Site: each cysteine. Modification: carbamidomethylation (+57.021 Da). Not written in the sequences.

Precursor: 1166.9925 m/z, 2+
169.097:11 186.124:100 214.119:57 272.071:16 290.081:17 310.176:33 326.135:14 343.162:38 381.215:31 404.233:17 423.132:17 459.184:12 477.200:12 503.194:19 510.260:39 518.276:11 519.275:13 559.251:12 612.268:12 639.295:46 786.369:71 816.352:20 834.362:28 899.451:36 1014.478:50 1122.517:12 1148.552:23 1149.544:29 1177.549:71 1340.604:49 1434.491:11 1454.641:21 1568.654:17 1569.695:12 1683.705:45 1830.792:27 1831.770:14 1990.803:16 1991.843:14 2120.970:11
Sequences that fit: {"NVECFDNNYYDIFEEAYK": 0.99}
PTMs: only the fixed ones
Chemical formula: C105H141N23O36S
Theoretical neutral mass: 2331.9630 Da
Precursor error: +3.2 ppm
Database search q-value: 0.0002
Neutral mass: 2331.970 Da
Stretches of unproven order: N1-V2, D6-N7, Y17-K18
Explained peaks: 186.124 a2, 214.119 b2, 272.071 int(EC-H2O), 290.081 int(EC), 310.176 y2, 326.135 b3-NH3, 343.162 b3, 381.215 y3, 423.132 int(CFD), 477.200 int(FEEA), 503.194 b4, 510.260 y4, 639.295 y5, 786.369 y6, 899.451 y7, 1014.478 y8, 1177.549 y9, 1340.604 y10, 1454.641 y11, 1683.705 y13, 1830.792 y14, 1990.803 y15

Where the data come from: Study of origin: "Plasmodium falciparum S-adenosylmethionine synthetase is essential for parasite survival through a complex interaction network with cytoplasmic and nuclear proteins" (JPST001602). Cleaved with trypsin. Fragmentation: HCD.